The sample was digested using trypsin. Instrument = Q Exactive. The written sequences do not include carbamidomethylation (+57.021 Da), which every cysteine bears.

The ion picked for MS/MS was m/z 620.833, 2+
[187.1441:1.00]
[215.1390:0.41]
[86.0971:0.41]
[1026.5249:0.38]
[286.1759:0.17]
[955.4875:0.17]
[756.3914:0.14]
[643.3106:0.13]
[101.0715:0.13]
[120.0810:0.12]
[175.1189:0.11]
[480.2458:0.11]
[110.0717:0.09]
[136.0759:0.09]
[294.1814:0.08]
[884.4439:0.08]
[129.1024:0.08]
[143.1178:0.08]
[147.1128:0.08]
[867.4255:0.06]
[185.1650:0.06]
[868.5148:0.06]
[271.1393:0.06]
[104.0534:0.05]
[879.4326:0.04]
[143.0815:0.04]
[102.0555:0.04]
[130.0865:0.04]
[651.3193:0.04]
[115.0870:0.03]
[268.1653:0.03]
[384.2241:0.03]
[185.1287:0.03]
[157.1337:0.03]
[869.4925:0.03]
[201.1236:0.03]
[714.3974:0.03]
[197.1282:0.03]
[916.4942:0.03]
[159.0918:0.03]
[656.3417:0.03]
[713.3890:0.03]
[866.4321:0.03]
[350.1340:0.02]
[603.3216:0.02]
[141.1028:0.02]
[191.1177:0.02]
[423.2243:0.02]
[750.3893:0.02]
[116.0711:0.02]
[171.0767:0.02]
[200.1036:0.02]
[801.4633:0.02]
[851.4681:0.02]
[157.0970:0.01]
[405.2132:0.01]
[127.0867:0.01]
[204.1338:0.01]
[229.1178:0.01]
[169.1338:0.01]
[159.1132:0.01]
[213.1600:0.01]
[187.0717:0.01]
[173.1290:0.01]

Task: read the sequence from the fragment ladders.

The neutral mass of the precursor (m/z 620.833, 2+) is 1239.651 Da.

The y-ion series, read from the C-terminus, with a start of 19.018 (water plus a proton):
y1 147.1128: +128.0950 = K
y2 294.1814: +147.0686 = F
y3 423.2243: +129.0429 = E
y4 480.2458: +57.0215 = G
y5 643.3106: +163.0648 = Y
y6 756.3914: +113.0808 = L/I
y7 884.4439: +128.0525 = Q
y8 955.4875: +71.0436 = A
y9 1026.5249: +71.0374 = A
Gap between the last y ion and the whole peptide (MH+): 214.13 = a mass that would fit L/I + T

b ladder from the N-terminus, baseline proton = 1.007:
b2 215.1390: +214.1317 = a mass that would fit L/I + T
b3 286.1759: +71.0369 = A

Sequence with mass gaps: [214.1317 Da]AAQLYGEFK. I and L are not distinguished.

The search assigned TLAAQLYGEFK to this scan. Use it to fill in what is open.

214.1317: TL, 214.132 by calculation
Calculated mass 1239.650 Da; observed 1239.651 Da.

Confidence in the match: high
Annotated peaks: 86.0971 = imm. L/I | 101.0715 = imm. Q | 102.0555 = imm. E | 115.0870 = internal AA-CO | 120.0810 = imm. F | 129.1024 = y1-H2O | 130.0865 = y1-NH3 | 136.0759 = imm. Y | 143.0815 = internal AA | 147.1128 = y1 | 157.1337 = internal LA-CO | 185.1287 = internal LA | 187.0717 = internal GE | 187.1441 = a2 | 197.1282 = b2-H2O | 200.1036 = internal AQ | 215.1390 = b2 | 268.1653 = b3-H2O | 271.1393 = internal AAQ | 286.1759 = b3 | 294.1814 = y2 | 350.1340 = internal YGE | 384.2241 = internal LAAQ | 405.2132 = y3-H2O | 423.2243 = y3 | 480.2458 = y4 | 643.3106 = y5 | 756.3914 = y6 | 867.4255 = y7-NH3 | 884.4439 = y7 | 955.4875 = y8 | 1026.5249 = y9